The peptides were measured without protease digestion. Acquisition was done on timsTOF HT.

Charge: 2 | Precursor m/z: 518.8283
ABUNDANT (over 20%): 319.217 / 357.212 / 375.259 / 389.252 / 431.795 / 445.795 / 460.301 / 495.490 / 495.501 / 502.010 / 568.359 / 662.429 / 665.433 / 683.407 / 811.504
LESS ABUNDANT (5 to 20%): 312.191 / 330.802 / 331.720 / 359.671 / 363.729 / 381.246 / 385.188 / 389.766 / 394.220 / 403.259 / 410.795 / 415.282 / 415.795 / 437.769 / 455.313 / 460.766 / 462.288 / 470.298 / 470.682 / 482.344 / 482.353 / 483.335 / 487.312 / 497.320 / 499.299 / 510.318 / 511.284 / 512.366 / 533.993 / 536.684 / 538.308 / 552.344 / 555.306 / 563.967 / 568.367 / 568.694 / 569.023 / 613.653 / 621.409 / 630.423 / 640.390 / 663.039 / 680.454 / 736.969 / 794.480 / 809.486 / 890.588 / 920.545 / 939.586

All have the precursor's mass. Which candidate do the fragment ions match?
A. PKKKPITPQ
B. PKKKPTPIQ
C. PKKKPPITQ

It is B, PKKKPTPIQ.

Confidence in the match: very strong
Annotation: 811.504 is y7 | 445.795 is b8++ | 683.407 is y6 | 389.252 is b7++ | 357.212 is y3 | 662.429 is b6-H2O | 470.298 is y8++ | 331.720 is b6-H2O++ | 482.344 is b4 | 555.306 is y5 | 680.454 is b6 | 312.191 is TPI internal | 939.586 is y8 | 510.318 is p-NH3++ | 890.588 is b8 | 794.480 is y7-NH3